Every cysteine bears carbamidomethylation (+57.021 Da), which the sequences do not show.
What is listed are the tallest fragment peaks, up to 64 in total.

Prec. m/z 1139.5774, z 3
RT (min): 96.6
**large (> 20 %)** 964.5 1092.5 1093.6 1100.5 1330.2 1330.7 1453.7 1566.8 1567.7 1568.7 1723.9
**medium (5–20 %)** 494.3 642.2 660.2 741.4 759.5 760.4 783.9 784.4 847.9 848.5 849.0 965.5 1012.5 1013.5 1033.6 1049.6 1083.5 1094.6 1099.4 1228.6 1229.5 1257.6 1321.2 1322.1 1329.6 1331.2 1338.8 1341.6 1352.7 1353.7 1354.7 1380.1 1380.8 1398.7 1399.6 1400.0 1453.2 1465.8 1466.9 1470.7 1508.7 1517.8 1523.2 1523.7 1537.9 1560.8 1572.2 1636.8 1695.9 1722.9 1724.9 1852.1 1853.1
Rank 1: AVTLQFVPQRPDIAADKPAGLESPEYEAFEK (very likely, 90%)
Elemental formula: C155H238N38O49
Calculated mass: 3415.7300 Da
Error: -5.7 ppm
Bond coverage: 13 of 30
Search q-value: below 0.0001
Measured neutral mass: 3415.710 Da
Order taken from the database: A1-T3, L4-F6, P8-D12, A14-D16, P18-A19, P24-E27, A28-K31
Ions assigned: 494.3 = y4 | 642.2 = b6-H2O | 660.2 = b6 | 741.4 = b7-H2O | 759.5 = b7 | 760.4 = b7 iso1 | 783.9 = y14 2+ | 847.9 = y15 2+ | 1012.5 = y8 | 1013.5 = y8 iso1 | 1049.6 = y28 3+ | 1099.4 = y9 | 1228.6 = y10 | 1329.6 = y24 2+ | 1341.6 = y11 | 1352.7 = b12 | 1353.7 = b12 iso1 | 1398.7 = y12 | 1453.2 = y26 2+ or b27-H2O 2+ | 1465.8 = b13 | 1566.8 = y14 | 1722.9 = b16

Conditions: The specimen is from Prymnesium parvum. Recorded for this sample: strain: 12B1; material: lyophilized cell pellet; extract: tryptic peptides (urea/SDS lysate). Digestion enzyme: trypsin. Instrument: Orbitrap Fusion, CID. Fragment masses are of low resolution, good to about 0.5 m/z.